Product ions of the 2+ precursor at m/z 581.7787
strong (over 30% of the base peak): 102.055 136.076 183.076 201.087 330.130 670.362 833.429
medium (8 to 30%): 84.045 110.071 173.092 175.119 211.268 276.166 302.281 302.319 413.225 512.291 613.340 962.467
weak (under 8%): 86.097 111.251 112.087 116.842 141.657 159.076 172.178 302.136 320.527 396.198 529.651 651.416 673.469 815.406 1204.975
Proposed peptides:
#1 (+42.01)-SAEYGTVHTR [99%]
Formula: C49H75N15O18
Monoisotopic mass: 1161.5415 Da
Matched intensity: 87%
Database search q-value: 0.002
Neutral mass: 1161.543 Da
Order taken from the database: S1-A2
Fragment assignments:
* 84.045 = imm(E-18)
* 102.055 = a1
* 110.071 = imm(H)
* 112.087 = imm(R-17)
* 136.076 = imm(Y)
* 159.076 = int GT
* 173.092 = a2
* 175.119 = y1
* 183.076 = b2-18
* 201.087 = b2
* 276.166 = y2
* 302.136 = a3
* 330.130 = b3
* 396.198 = y3-17
* 413.225 = y3
* 512.291 = y4
* 613.340 = y5
* 670.362 = y6
* 833.429 = y7
* 962.467 = y8

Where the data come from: The study covers Hordeum vulgare and Rhizopus arrhizus. Brewer's spent grain, a brewing side stream, was fermented in solid state with the edible fungus Rhizopus oryzae to make a protein-rich extract for food use. Proteomics characterised the protein composition of raw and fermented spent grain and of protein extracts made from fermented and non-fermented grain, including different fermentation times. Conditions of this sample: treatment: solid-state fermentation with Rhizopus oryzae; material: brewer's spent grain. Cleavage enzyme: trypsin. Acquisition details: instrument Q Exactive HF, fragmentation HCD.